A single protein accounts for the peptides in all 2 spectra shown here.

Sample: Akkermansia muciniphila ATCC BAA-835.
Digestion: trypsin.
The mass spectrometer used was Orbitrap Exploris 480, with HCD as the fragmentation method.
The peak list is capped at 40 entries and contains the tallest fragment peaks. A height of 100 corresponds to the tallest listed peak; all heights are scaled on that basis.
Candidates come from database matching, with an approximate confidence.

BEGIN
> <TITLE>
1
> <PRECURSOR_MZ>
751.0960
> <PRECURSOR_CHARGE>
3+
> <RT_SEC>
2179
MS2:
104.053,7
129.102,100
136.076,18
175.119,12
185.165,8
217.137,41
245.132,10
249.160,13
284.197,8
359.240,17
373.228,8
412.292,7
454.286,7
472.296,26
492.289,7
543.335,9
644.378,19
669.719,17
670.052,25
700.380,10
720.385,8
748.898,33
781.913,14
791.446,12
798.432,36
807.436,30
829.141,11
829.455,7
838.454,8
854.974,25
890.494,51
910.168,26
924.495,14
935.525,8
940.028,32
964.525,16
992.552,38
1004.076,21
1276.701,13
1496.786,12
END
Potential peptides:
1) MIKVAIVGYGNIGKYAVDALR: 0.99
Explained peaks: 175.119 is y1, 359.240 is y3, 644.378 is y6, 807.436 is y7, 935.525 is y8, 992.552 is y9, 1276.701 is y12, 720.385 is y13²⁺, 1496.786 is y14, 748.898 is y14²⁺, 798.432 is y15²⁺, 854.974 is y16²⁺, 890.494 is y17²⁺, 940.028 is y18²⁺, 1004.076 is y19²⁺, 669.719 is y19³⁺, 245.132 is b2, 373.228 is b3, 472.296 is b4, 543.335 is b5, 454.286 is b4-H2O, 217.137 is a2, 284.197 is int VAI, 412.292 is int IKVA, 104.053 is imm M, 136.076 is imm Y, 670.052 is y19³⁺ iso1

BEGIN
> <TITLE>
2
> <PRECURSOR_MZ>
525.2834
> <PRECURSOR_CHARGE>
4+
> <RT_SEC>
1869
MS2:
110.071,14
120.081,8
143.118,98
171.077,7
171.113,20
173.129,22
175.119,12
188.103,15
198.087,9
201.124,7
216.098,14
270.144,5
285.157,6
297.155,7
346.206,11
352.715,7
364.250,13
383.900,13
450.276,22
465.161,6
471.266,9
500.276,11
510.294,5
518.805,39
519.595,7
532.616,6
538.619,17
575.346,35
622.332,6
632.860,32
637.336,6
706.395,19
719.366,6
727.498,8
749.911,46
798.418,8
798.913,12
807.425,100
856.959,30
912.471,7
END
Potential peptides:
1) GINTVDSFDIHGDIVALRR: 0.99
Explained peaks: 175.119 is y1, 727.498 is y6, 364.250 is y6²⁺, 450.276 is y8²⁺, 518.805 is y9²⁺, 346.206 is y9³⁺, 575.346 is y10²⁺, 383.900 is y10³⁺, 632.860 is y11²⁺, 706.395 is y12²⁺, 471.266 is y12³⁺, 749.911 is y13²⁺, 500.276 is y13³⁺, 807.425 is y14²⁺, 538.619 is y14³⁺, 856.959 is y15²⁺, 171.113 is b2, 285.157 is b3, 510.294 is y9-NH3²⁺, 798.418 is y14-H2O²⁺, 798.913 is y14-NH3²⁺, 143.118 is a2, 173.129 is int TV-CO, 188.103 is int NT-CO, 198.087 is int NT-H2O, 201.124 is int TV, 216.098 is int NT, 465.161 is int DSFD, 110.071 is imm H, 120.081 is imm F

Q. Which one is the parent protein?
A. Meso-diaminopimelate D-dehydrogenase (Amuc_0581, B2UPE1).

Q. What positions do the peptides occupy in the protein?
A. MIKVAIVGYGNIGKYAVDALR (1-21), GINTVDSFDIHGDIVALRR (78-96).

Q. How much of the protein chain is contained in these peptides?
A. They cover 40 of 293 residues (14%).